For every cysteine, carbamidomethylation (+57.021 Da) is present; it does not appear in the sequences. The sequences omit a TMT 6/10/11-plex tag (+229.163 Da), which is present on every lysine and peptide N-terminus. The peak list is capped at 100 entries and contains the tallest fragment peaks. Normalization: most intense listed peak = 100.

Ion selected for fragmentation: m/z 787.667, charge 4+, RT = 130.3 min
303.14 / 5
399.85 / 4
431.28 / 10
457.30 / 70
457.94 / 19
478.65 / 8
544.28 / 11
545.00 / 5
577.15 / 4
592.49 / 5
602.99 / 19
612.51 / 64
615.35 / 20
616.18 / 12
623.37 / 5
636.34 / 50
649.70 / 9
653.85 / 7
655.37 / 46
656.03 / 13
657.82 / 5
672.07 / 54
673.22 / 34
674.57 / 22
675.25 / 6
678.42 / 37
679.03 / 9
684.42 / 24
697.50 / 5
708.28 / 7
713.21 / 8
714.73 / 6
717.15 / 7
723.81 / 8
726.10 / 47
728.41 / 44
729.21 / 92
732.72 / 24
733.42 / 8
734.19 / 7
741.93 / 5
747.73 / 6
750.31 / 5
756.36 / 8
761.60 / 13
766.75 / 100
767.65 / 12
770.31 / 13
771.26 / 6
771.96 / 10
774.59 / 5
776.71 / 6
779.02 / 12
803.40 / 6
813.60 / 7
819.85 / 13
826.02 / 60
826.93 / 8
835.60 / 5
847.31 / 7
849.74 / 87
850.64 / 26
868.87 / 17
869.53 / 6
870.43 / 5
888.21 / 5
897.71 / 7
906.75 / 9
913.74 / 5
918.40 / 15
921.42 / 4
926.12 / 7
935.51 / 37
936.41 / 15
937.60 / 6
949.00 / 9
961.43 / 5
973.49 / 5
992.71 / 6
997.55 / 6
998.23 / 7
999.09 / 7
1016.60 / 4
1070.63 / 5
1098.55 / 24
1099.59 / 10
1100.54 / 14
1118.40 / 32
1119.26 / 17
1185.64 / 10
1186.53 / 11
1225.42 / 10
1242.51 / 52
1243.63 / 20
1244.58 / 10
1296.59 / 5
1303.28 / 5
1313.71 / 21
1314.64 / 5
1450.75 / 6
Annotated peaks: y(2) 303.14, b(3)++ 399.85, y(3) 431.28, b(4)++ 457.30, y(4) 544.28, y(15)+++ 602.99, b(12)+++ 612.51, b(7)++ 615.35, b(13)+++ 636.34, b(14)+++ or y(5)-H2O 655.37, b(8)++ 672.07, b(2)-NH3 or b(15)+++ 684.42, y(12)++ 726.10, b(9)++ 728.41, b(18)+++ 826.02, b(11)++ 849.74, b(19)+++ 868.87, b(20)+++ 906.75, b(4) 913.74, b(12)++ or y(7)-NH3 918.40, y(7) 935.51, y(7) isotope 936.41, y(8) 1098.55, y(8) isotope 1099.59, y(19)++ 1118.40, y(9) 1185.64, y(10) 1242.51, y(10) isotope 1243.63, y(11) 1313.71, y(11) isotope 1314.64, y(12) 1450.75
Peptide matches:
- NKPDSTQLILEHAGSYFDEIQQR (firm)
Modifications: only the fixed ones
Elemental formula: C133[13C]8H221N35[15N]2O44
Theoretical neutral mass: 3146.6402 Da
Matched intensity: 52%
Bond coverage: 15 of 22
Protein's organism: Homo sapiens
Precursor neutral mass: 3146.639 Da
Order taken from the database: N1-P3, S5-Q7, L10-E11, F17-D18, Q22-R23

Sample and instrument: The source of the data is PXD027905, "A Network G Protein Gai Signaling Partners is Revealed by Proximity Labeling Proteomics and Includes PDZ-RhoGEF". This sample is of Homo sapiens origin. The protease used was trypsin. How were the spectra acquired? On Orbitrap Fusion, using CID. Fragment masses are of low resolution, good to about 0.5 m/z.